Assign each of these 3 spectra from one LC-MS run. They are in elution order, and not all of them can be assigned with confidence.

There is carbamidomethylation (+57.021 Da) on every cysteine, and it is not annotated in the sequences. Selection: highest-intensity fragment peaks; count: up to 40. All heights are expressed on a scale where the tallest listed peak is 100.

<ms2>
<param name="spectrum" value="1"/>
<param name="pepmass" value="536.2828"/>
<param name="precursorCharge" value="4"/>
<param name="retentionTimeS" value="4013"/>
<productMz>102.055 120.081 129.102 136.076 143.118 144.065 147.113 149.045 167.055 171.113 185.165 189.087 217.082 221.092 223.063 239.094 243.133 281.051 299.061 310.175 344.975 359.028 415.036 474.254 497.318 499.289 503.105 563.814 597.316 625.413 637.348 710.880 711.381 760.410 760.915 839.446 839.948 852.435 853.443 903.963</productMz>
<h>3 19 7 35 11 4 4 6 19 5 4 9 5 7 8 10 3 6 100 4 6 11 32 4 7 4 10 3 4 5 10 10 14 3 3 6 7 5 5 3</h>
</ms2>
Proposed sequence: YGLEGTVFFEEKDKPKPR with an M+2 precursor (99%)
Explained intensity: 34%; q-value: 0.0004
Annotation:
* 497.318 = y4
* 625.413 = y5
* 499.289 = y8++
* 563.814 = y9++
* 637.348 = y10++
* 710.880 = y11++
* 474.254 = y11+++
* 760.410 = y12++
* 839.446 = y14++
* 903.963 = y15++
* 221.092 = b2
* 102.055 = imm(E)
* 120.081 = imm(F)
* 136.076 = imm(Y)
* 711.381 = y11++ M+1
* 760.915 = y12++ M+1
* 839.948 = y14++ M+1

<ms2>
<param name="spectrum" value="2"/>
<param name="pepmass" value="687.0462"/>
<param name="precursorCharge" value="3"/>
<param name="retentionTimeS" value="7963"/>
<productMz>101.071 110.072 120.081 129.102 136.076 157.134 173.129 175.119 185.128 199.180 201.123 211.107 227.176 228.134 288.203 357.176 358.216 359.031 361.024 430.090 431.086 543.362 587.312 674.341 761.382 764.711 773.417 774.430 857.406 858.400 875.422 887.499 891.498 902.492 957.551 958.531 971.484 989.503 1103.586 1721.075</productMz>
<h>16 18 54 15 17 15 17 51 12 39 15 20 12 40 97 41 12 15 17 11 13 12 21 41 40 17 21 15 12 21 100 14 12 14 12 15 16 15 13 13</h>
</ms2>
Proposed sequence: VQEVIFGLALLNSSSPDLR with an M+1 precursor (99%)
Explained intensity: 70%; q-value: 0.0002
Annotation:
* 175.119 = y1
* 288.203 = y2
* 587.312 = y5
* 674.341 = y6
* 761.382 = y7
* 875.422 = y8
* 228.134 = b2
* 357.176 = b3
* 773.417 = b7
* 957.551 = b9
* 857.406 = y8-H2O
* 858.400 = y8-NH3
* 971.484 = y9-NH3
* 211.107 = b2-NH3
* 157.134 = int(LA-CO)
* 185.128 = int(LA)
* 199.180 = int(LL-CO)
* 227.176 = int(LL)
* 101.071 = imm(Q)
* 120.081 = imm(F)

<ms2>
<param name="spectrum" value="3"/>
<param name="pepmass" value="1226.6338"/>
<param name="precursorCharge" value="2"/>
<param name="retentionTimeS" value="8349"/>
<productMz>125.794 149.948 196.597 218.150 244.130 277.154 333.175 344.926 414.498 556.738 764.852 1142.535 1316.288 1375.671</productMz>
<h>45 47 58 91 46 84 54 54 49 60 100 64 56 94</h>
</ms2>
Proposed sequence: YLVELGCIKPLCDLLTVMDAK with an M+1 precursor (60%)
Annotation:
* 218.150 = y2
* 333.175 = y3
* 1375.671 = y12
* 277.154 = b2

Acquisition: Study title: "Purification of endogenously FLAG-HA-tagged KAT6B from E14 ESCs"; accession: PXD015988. Taxon: Mus musculus. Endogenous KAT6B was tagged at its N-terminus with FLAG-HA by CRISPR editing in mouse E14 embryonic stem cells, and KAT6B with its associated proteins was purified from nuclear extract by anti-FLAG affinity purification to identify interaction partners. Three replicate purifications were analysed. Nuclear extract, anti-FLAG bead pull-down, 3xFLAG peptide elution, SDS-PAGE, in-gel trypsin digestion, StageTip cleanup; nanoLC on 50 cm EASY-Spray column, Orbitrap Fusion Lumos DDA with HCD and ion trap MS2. Conditions of this sample: strain: E14 embryonic stem cells; material: nuclear extract; genotype: endogenous N-terminal FLAG-HA-tagged Kat6b; treatment: FLAG affinity purification, bait KAT6B; extract: anti-FLAG pull-down eluate, in-gel trypsin digest. The digest was prepared with trypsin. Acquired on Orbitrap Fusion Lumos with HCD.